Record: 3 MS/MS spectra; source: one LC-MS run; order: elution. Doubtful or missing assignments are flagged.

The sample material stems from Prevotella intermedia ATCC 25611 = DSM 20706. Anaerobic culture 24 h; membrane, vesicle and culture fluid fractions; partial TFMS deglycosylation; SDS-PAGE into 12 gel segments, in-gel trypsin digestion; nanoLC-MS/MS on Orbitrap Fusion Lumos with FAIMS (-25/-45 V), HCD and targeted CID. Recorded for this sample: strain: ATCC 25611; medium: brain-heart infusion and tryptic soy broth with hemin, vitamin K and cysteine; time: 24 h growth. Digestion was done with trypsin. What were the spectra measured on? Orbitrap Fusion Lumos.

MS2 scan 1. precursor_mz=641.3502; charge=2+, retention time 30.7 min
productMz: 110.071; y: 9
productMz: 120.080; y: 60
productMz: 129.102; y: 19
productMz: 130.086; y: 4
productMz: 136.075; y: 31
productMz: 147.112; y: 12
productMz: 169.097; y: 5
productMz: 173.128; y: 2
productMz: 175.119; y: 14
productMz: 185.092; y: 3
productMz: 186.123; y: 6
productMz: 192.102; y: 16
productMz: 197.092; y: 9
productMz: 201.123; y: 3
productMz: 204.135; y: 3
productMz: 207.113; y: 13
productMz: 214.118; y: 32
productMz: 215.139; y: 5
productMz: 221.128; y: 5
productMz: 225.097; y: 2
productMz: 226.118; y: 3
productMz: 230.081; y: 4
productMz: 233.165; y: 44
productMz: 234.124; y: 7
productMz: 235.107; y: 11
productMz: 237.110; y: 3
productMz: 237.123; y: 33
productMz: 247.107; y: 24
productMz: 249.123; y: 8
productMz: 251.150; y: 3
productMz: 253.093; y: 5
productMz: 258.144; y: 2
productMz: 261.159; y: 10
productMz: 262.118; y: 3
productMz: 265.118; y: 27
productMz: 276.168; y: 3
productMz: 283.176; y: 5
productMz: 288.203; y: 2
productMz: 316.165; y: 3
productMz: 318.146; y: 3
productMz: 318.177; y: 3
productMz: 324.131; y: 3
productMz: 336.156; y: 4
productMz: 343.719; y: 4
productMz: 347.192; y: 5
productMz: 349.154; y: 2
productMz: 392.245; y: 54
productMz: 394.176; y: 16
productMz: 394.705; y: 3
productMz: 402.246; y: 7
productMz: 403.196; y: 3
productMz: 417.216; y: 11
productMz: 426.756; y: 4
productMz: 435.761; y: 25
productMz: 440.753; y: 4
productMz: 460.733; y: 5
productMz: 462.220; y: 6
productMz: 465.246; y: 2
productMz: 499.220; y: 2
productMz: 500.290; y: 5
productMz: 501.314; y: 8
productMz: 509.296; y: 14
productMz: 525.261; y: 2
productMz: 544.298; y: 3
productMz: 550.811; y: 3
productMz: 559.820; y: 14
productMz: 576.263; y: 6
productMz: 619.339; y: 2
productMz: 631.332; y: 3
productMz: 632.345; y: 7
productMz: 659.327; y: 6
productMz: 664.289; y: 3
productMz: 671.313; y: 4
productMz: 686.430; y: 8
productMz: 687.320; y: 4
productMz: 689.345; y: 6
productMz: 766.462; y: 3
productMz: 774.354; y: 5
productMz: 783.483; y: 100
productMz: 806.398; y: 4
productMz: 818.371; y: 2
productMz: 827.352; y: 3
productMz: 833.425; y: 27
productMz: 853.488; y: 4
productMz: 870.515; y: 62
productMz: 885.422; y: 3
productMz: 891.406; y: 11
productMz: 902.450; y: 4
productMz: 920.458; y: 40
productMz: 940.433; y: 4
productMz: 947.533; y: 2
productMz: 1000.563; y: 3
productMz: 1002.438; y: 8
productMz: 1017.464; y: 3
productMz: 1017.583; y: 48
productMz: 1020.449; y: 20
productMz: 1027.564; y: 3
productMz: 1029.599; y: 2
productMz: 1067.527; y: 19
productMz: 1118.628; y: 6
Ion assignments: 175.119 is y(1)+ | 288.203 is y(2)+ | 402.246 is y(3)+ | 501.314 is y(4)+ | 686.430 is y(5)+ | 343.719 is y(5)++ | 783.483 is y(6)+ | 392.245 is y(6)++ | 870.515 is y(7)+ | 435.761 is y(7)++ | 1017.583 is y(8)+ | 509.296 is y(8)++ | 1118.628 is y(9)+ | 559.820 is y(9)++ | 265.118 is b(2)+ | 499.220 is b(4)+ | 766.462 is y(6)-NH3+ | 853.488 is y(7)-NH3+ | 426.756 is y(7)-H2O++ | 1000.563 is y(8)-NH3+ | 500.290 is y(8)-H2O++ | 550.811 is y(9)-H2O++ | 247.107 is b(2)-H2O+ | 394.176 is b(3)-H2O+ | 237.123 is a(2)+ | 632.345 is precursor-H2O++ | 185.092 is internal-SP | 186.123 is internal-VN-CO | 207.113 is internal-FS-CO | 214.118 is internal-VN | 221.128 is internal-TF-CO | 235.107 is internal-FS | 249.123 is internal-TF | 283.176 is internal-PK(cam) | 318.146 is internal-TFS-H2O | 336.156 is internal-TFS | 120.080 is imm. F | 136.075 is imm. Y
Candidate: YTFSPK(cam)VNLR, highly likely
Mods: carbamidomethylation on K6; Mass error: -1.5 ppm; Intensity explained: 61%; Bond coverage: 9 of 9; Order not shown by the fragments: none

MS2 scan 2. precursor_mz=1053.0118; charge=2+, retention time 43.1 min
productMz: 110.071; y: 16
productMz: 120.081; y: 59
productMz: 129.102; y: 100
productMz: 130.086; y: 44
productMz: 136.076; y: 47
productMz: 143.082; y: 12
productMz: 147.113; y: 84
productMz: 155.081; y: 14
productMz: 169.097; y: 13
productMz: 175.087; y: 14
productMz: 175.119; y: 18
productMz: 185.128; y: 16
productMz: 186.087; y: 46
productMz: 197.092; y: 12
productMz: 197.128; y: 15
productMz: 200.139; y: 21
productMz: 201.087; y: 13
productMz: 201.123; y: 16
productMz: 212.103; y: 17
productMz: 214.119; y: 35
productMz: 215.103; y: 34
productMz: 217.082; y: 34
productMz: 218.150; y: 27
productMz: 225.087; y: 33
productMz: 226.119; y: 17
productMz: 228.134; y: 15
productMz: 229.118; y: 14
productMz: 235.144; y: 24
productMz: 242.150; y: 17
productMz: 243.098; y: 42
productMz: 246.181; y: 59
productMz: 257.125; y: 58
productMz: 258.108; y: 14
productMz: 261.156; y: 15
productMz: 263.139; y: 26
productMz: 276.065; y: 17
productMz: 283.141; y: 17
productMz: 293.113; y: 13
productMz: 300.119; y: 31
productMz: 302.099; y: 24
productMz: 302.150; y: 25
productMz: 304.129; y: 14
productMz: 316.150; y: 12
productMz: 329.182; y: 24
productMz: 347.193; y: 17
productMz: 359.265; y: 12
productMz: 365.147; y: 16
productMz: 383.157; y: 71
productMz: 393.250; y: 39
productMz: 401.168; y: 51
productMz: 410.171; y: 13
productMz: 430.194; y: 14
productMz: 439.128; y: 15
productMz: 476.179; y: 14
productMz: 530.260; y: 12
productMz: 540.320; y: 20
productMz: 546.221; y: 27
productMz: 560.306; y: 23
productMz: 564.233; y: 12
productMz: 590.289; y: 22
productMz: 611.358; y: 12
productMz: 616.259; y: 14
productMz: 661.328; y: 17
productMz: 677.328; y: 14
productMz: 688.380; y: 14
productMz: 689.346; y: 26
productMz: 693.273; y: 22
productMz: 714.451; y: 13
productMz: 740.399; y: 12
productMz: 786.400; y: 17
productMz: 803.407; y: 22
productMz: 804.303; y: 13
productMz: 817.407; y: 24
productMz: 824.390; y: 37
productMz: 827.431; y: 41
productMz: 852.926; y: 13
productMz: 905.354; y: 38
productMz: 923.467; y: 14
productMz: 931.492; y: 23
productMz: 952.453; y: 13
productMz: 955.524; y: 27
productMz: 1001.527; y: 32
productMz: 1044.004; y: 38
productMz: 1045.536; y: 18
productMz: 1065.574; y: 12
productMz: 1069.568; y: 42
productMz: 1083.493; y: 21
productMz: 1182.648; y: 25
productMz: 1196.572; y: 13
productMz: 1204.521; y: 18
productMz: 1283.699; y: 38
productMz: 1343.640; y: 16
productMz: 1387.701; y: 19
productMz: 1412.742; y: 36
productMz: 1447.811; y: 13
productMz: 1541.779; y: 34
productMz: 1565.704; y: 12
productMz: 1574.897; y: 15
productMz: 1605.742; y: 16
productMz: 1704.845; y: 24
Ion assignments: 147.113 is y(1)+ | 246.181 is y(2)+ | 393.250 is y(3)+ | 540.320 is y(4)+ | 611.358 is y(5)+ | 740.399 is y(6)+ | 827.431 is y(7)+ | 955.524 is y(8)+ | 1069.568 is y(9)+ | 1182.648 is y(10)+ | 1283.699 is y(11)+ | 1412.742 is y(12)+ | 1541.779 is y(13)+ | 1704.845 is y(14)+ | 852.926 is y(14)++ | 243.098 is b(2)+ | 300.119 is b(3)+ | 401.168 is b(4)+ | 564.233 is b(5)+ | 693.273 is b(6)+ | 1565.704 is b(14)+ | 129.102 is y(1)-H2O+ | 130.086 is y(1)-NH3+ | 225.087 is b(2)-H2O+ | 383.157 is b(4)-H2O+ | 546.221 is b(5)-H2O+ | 804.303 is b(7)-H2O+ | 905.354 is b(8)-H2O+ | 215.103 is a(2)+ | 1044.004 is precursor-H2O++ | 200.139 is internal-LN-CO | 201.087 is internal-EA | 217.082 is internal-SE | 228.134 is internal-LN | 293.113 is internal-YE | 329.182 is internal-TLN | 120.081 is imm. F | 136.076 is imm. Y
Candidate: (ac)-AEGTYEETLNKSEAFFVK, highly likely
Mods: acetylation on the N-terminus; Mass error: +4.3 ppm; Intensity explained: 53%; Bond coverage: 16 of 17; Order not shown by the fragments: A1-E2

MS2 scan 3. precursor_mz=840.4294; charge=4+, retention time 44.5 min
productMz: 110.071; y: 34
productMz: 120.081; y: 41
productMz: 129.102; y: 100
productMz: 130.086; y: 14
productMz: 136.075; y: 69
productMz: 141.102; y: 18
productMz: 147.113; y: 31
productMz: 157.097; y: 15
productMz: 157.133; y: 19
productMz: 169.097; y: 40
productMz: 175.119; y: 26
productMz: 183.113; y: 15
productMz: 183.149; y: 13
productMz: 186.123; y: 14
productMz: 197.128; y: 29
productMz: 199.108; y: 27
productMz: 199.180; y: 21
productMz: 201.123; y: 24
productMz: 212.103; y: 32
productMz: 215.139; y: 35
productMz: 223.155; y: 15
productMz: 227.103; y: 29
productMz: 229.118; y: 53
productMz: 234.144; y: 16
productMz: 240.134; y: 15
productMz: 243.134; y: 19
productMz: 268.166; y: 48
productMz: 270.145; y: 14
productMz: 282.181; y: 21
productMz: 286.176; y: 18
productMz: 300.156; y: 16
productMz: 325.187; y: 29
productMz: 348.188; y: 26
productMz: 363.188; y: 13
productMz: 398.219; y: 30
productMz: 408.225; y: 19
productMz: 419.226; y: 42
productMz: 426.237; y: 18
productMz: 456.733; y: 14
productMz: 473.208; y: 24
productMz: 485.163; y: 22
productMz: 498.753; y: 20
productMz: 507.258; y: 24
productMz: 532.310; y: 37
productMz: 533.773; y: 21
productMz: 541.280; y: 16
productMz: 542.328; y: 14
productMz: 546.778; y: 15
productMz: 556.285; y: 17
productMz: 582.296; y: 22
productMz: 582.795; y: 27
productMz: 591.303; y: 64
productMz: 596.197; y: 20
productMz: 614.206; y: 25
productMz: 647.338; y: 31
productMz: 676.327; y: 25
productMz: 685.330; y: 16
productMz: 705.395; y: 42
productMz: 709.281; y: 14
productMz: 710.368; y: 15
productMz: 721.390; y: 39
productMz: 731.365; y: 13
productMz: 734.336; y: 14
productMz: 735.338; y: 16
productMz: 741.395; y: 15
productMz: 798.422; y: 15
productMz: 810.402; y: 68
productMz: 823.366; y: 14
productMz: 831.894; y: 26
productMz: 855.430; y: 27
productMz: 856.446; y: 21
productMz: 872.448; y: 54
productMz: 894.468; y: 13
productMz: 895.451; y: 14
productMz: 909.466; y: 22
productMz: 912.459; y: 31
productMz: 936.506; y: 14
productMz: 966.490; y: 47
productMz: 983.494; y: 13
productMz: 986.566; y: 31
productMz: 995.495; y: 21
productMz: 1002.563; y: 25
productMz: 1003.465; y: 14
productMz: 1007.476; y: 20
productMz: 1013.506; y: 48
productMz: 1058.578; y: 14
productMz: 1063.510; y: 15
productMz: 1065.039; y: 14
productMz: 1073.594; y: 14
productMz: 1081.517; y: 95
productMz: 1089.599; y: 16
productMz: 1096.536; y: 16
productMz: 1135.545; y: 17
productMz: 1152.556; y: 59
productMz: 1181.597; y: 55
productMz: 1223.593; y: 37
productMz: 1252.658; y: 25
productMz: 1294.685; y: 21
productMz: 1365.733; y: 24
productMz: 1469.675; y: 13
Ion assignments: 147.113 is y(1)+ | 721.390 is y(6)+ | 1002.563 is y(9)+ | 1089.599 is y(10)+ | 1252.658 is y(11)+ | 1365.733 is y(12)+ | 1058.578 is y(19)++ | 398.219 is b(3)+ | 741.395 is b(6)+ | 855.430 is b(7)+ | 1469.675 is b(13)+ | 735.338 is b(13)++ | 1135.545 is b(20)++ | 129.102 is y(1)-H2O+ | 130.086 is y(1)-NH3+ | 936.506 is y(17)-H2O++ | 995.495 is b(9)-CH4SO+ | 831.894 is b(15)-H2O++ | 282.181 is internal-PAL | 325.187 is internal-PNL | 426.237 is internal-PNLT | 110.071 is imm. H | 120.081 is imm. F | 136.075 is imm. Y
Candidate: FLHTLENM(ox)GPSPEPNLTVLYSPALP(ox)EGFKK, less likely; FLHTLENM(ox)GPSPEPNLTVLYSP(ox)ALPEGFKK, less likely